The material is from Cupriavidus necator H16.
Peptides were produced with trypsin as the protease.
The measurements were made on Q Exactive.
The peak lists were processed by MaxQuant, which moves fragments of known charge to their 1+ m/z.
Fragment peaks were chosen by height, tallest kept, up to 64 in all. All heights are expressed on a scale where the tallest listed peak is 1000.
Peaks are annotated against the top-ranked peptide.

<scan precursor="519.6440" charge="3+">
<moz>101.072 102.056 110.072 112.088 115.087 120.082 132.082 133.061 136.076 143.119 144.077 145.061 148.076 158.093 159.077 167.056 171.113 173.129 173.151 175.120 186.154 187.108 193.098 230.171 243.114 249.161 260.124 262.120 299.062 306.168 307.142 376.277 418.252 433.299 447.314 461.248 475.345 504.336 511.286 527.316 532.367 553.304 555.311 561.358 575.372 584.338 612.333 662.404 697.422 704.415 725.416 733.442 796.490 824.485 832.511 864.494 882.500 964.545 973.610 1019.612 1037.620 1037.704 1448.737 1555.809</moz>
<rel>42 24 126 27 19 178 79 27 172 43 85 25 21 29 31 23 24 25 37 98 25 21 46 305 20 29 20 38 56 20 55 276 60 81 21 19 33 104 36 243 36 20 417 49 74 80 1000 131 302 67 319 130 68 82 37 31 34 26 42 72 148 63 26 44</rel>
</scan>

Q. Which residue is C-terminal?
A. Lysine, i.e. K.

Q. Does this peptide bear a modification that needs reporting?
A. Yes. To be listed: a TMT 6/10/11-plex tag on the N-terminus and a TMT 6/10/11-plex tag on K11.

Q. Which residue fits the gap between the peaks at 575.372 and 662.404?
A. The gap equals 87.032 and corresponds to serine (S), which has a residue mass of 87.032.

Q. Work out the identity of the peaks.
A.
mz,ion
376.28,y1
504.34,y2
575.37,y3
662.40,y4
733.44,y5
832.51,y6
418.25,b2
555.31,b3
612.33,b4
725.42,b5
824.49,b6
964.55,b8-H2O
527.32,a3
584.34,a4
697.42,a5
796.49,a6
143.12,internal GL-CO
159.08,internal AS
171.11,internal GL
101.07,immonium Q
110.07,immonium H
230.17,cleaved tag

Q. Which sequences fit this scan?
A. (tmt)-STHGLVASAQK(tmt) (0.99)

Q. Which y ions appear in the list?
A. y1, y2, y3, y4, y5 and y6.

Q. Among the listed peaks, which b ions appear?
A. b2, b3, b4, b5 and b6.